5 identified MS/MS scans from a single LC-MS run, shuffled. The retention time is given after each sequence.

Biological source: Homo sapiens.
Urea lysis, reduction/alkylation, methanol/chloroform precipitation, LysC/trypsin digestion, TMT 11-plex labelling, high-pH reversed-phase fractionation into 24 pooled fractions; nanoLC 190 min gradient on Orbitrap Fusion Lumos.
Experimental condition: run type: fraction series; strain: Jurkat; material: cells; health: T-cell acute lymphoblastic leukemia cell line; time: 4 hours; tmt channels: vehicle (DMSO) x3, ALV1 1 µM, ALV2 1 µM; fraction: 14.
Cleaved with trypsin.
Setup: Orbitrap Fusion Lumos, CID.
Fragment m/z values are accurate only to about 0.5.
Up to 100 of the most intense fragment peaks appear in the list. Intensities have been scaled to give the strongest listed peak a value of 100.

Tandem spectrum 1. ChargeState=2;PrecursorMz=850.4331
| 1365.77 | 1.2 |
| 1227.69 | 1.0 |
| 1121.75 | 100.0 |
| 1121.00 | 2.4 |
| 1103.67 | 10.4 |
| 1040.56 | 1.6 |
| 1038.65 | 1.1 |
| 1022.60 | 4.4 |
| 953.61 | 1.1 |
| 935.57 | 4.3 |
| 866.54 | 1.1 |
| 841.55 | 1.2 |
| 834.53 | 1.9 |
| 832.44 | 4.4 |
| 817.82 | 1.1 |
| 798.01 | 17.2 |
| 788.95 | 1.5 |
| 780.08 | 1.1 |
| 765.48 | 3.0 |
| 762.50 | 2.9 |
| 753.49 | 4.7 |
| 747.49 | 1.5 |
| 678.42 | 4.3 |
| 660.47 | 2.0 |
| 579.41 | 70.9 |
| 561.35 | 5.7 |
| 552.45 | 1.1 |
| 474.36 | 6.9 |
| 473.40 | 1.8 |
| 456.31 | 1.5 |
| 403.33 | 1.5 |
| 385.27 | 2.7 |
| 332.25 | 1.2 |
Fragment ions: {"579.41": "y6", "678.42": "y7 +V", "765.48": "y8 +S", "660.47": "b4", "834.53": "b6 +SS", "1121.75": "b9 +TSV", "798.01": "b14^2", "561.35": "y6-18", "1103.67": "b9-18"}
Potential peptides:
- [TMT6plex]-STELSSTSVPFSAAS, near certain
RT (min): 113.8

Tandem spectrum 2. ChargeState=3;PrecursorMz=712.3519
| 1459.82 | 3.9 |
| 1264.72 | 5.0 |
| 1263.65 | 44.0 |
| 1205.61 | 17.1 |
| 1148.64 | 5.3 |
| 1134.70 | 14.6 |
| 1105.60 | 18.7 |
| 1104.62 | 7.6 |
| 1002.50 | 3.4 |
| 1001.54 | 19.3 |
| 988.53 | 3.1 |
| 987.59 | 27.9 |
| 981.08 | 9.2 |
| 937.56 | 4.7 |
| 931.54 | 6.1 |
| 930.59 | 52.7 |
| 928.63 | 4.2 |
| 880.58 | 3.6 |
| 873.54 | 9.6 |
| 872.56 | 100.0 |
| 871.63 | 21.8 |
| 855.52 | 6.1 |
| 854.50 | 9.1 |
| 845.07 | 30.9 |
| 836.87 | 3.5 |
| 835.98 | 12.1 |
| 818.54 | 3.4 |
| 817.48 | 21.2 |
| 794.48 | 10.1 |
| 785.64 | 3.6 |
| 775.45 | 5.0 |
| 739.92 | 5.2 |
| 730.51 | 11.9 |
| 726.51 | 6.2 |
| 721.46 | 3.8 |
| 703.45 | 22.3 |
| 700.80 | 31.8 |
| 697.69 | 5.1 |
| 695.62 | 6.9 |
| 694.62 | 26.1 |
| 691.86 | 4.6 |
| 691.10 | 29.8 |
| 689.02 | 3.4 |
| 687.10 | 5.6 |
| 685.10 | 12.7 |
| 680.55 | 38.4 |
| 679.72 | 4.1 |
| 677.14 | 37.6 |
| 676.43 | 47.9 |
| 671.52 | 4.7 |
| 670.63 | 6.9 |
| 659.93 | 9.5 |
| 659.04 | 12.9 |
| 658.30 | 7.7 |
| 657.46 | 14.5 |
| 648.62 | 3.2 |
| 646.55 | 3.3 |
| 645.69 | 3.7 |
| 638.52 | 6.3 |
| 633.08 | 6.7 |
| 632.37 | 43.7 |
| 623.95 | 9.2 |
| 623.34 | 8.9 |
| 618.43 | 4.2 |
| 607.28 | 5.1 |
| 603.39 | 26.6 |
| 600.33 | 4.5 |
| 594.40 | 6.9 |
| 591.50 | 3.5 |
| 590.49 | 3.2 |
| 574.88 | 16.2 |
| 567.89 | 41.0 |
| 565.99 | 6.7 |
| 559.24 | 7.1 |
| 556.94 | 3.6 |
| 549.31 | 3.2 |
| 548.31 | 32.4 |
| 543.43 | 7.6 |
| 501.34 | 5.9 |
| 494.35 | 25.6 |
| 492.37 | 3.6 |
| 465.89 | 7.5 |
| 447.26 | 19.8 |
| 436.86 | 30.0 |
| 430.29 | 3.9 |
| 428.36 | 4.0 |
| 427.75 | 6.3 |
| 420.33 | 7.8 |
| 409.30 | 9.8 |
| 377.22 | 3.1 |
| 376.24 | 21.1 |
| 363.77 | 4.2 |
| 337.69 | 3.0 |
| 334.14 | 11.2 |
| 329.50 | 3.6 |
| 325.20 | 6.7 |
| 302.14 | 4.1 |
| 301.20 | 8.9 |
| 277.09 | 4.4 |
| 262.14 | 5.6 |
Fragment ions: {"262.14": "y2 +SR", "376.24": "y3 +N", "447.26": "y4 +A", "548.31": "y5 +T", "676.43": "y6 +Q", "775.45": "y7 +V", "872.56": "y8 +P", "436.86": "y8^2", "1001.54": "y9 +E", "501.34": "y9^2", "1148.64": "y10 +M[Oxidation]", "574.88": "y10^2", "1205.61": "y11 +G", "603.39": "y11^2", "739.92": "y13^2 +C[Carbamidomethyl]L", "301.20": "b1 +[TMT6plex]-A", "543.43": "b3 +EL", "657.46": "b4 +N", "817.48": "b5 +C[Carbamidomethyl]", "409.30": "b5^2", "930.59": "b6 +L", "987.59": "b7 +G", "494.35": "b7^2", "1134.70": "b8 +M[Oxidation]", "567.89": "b8^2", "1263.65": "b9 +E", "632.37": "b9^2", "680.55": "b10^2 +P", "1459.82": "b11 +V", "730.51": "b11^2", "794.48": "b12^2 +Q", "845.07": "b13^2 +T", "880.58": "b14^2 +A", "937.56": "b15^2 +N", "981.08": "b16^2 +S", "854.50": "y8-18", "623.34": "b9-18^2", "835.98": "b13-18^2", "871.63": "b14-18^2", "377.22": "y3+i", "549.31": "y5+i", "818.54": "b5+i", "873.54": "y8+i", "931.54": "b6+i", "988.53": "b7+i", "1002.50": "y9+i", "1264.72": "b9+i"}
Potential peptides:
- [TMT6plex]-AELNC[Carbamidomethyl]LGM[Oxidation]EPVQTANSR, near certain
RT (min): 66.3

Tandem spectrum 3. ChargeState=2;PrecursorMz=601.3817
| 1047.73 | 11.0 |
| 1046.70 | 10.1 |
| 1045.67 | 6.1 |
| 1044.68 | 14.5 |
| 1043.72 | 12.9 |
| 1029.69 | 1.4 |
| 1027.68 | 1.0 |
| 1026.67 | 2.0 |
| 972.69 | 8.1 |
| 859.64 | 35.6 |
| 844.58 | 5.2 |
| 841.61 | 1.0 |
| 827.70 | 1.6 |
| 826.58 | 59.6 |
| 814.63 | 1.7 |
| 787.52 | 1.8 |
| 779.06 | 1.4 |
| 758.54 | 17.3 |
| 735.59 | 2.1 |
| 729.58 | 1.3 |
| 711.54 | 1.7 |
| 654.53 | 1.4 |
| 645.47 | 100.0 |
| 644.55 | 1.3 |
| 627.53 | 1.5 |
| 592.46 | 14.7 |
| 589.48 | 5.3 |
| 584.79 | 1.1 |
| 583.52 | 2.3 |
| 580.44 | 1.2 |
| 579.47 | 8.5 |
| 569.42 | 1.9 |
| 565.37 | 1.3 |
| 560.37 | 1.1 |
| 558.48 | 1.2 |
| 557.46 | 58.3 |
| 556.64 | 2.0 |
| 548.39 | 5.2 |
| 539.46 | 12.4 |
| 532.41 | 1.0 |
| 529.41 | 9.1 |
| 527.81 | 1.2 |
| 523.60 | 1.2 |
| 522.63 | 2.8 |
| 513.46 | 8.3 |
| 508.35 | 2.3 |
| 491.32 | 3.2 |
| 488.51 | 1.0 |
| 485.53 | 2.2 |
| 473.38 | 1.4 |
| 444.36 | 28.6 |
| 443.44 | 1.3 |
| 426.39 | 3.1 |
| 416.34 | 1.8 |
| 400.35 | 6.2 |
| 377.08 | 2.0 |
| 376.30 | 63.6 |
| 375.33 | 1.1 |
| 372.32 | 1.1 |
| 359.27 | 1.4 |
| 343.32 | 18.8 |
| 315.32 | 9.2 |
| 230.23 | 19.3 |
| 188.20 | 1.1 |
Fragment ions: {"376.30": "y1 +K[TMT6plex]", "491.32": "y2 +D", "548.39": "y3 +G", "645.47": "y4 +P", "758.54": "y5 +L", "859.64": "y6 +T", "343.32": "b1 +[TMT6plex]-L", "444.36": "b2 +T", "557.46": "b3 +L", "826.58": "b6 +PGD", "426.39": "b2-18", "539.46": "b3-18", "315.32": "a1", "529.41": "a3", "592.46": "precursor-18^2", "558.48": "b3+i", "827.70": "b6+i"}
Potential peptides:
- [TMT6plex]-LTLPGDK[TMT6plex], near certain
RT (min): 86.1

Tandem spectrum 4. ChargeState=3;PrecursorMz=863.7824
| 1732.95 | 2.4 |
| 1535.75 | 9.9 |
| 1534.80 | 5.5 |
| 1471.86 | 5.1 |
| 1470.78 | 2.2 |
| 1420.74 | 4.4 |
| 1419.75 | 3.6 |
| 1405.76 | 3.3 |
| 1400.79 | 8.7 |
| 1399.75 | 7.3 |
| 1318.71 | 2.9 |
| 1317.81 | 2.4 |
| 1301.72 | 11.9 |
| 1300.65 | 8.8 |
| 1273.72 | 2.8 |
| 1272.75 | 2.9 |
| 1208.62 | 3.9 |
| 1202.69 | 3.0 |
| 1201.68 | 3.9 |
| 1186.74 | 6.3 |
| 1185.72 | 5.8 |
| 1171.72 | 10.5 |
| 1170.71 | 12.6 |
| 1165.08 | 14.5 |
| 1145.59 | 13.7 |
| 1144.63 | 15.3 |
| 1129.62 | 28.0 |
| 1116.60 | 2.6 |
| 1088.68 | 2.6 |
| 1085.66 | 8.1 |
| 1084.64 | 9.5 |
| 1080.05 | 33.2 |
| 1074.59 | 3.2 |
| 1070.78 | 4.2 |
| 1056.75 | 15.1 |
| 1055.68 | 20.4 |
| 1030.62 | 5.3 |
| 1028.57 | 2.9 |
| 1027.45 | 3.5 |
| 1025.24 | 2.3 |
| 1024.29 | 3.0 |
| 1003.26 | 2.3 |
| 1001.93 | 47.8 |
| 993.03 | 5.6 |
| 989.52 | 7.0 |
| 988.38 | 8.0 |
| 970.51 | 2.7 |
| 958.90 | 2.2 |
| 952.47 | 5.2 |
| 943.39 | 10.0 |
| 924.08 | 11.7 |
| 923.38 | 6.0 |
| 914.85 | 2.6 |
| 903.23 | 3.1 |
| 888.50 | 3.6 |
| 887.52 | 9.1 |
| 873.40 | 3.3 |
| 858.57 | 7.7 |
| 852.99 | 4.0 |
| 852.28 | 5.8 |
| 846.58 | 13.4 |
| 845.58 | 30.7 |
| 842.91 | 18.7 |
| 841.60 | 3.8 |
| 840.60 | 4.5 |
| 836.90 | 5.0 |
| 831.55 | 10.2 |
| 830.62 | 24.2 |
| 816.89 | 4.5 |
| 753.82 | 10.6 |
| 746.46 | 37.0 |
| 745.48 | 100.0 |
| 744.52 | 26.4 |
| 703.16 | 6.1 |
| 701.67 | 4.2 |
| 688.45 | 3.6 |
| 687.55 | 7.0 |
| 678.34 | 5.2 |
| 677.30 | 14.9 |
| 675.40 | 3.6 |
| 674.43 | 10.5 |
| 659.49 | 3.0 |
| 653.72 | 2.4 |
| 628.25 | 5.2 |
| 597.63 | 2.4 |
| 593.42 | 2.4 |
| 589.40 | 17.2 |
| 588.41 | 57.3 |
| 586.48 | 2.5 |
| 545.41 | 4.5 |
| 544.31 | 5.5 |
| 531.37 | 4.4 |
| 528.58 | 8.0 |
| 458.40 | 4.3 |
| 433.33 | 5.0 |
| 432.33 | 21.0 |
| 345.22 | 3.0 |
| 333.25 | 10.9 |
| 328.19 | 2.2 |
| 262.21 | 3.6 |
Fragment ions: {"262.21": "y2 +SR", "333.25": "y3 +A", "432.33": "y4 +V", "531.37": "y5 +V", "588.41": "y6 +G", "687.55": "y7 +V", "744.52": "y8 +G", "845.58": "y9 +T", "1055.68": "y11 +PI", "528.58": "y11^2", "1170.71": "y12 +D", "1317.81": "y13 +M[Oxidation]", "659.49": "y13^2", "703.16": "y14^2 +S", "753.82": "y15^2 +T", "345.22": "b1 +[TMT6plex]-D", "458.40": "b2 +L", "674.43": "b4 +SE", "745.48": "b5 +A", "858.57": "b6 +L", "1084.64": "b8 +PE", "1185.72": "b9 +T", "1272.75": "b10 +S", "1419.75": "b11 +M[Oxidation]", "1534.80": "b12 +D", "1001.93": "b17^2", "1165.08": "b21^2", "840.60": "b6-18", "830.62": "a6", "433.33": "y4+i", "589.40": "y6+i", "675.40": "b4+i", "688.45": "y7+i", "746.46": "b5+i", "846.58": "y9+i", "1056.75": "y11+i", "1085.66": "b8+i", "1171.72": "y12+i", "1273.72": "b10+i"}
Potential peptides:
- [TMT6plex]-DLSEALPETSM[Oxidation]DPITGVGVVASR, near certain
RT (min): 155.6

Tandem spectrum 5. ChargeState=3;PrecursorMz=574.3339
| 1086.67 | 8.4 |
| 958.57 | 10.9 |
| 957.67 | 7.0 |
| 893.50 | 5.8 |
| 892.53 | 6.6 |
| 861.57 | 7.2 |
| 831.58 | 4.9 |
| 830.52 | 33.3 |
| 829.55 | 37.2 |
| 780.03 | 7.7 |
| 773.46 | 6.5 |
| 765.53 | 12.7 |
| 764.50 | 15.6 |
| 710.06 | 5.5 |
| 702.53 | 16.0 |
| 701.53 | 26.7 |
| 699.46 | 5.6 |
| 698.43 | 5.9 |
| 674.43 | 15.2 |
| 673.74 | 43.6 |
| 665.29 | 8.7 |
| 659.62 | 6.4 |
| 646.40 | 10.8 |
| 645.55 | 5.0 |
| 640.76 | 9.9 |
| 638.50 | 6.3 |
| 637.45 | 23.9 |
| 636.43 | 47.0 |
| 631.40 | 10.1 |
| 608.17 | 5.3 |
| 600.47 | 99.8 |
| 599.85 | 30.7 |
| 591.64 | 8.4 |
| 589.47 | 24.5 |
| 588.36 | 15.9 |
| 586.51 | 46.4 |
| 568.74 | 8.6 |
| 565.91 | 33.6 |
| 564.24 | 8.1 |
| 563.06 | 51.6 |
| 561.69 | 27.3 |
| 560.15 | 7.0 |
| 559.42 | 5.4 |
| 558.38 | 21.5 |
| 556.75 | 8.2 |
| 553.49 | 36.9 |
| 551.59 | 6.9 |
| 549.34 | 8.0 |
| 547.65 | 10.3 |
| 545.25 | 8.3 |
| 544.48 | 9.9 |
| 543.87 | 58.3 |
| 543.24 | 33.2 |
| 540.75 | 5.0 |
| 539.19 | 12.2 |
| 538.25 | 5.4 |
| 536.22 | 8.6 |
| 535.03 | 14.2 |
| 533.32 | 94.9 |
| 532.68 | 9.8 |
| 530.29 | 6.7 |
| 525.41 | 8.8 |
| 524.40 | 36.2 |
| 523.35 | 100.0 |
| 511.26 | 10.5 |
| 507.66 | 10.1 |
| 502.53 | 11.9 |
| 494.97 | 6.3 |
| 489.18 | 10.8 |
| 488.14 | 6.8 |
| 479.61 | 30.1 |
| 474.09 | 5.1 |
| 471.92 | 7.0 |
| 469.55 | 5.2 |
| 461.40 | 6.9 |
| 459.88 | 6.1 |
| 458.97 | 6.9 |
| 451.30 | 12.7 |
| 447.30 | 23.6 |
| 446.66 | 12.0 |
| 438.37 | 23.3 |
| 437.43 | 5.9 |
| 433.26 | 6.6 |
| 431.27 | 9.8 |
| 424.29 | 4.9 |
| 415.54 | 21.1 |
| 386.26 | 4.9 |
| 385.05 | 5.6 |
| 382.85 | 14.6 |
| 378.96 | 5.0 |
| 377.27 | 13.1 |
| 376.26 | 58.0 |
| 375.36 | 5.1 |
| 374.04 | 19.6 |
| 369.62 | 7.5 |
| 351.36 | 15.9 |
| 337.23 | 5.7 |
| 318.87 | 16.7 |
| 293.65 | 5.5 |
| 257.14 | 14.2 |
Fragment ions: {"376.26": "y1 +K[TMT6plex]", "523.35": "y2 +M[Oxidation]", "636.43": "y3 +L", "318.87": "y3^2", "764.50": "y4 +Q", "382.85": "y4^2", "892.53": "y5 +Q", "446.66": "y5^2", "588.36": "b3 +[TMT6plex]-LMN", "701.53": "b4 +I", "829.55": "b5 +Q", "415.54": "b5^2", "957.67": "b6 +Q", "479.61": "b6^2", "543.24": "b7^2 +Q", "599.85": "b8^2 +L", "673.74": "b9^2 +M[Oxidation]", "377.27": "y1+i", "524.40": "y2+i", "637.45": "y3+i", "702.53": "b4+i"}
Potential peptides:
- [TMT6plex]-LMNIQQQLM[Oxidation]K[TMT6plex], near certain
RT (min): 127.6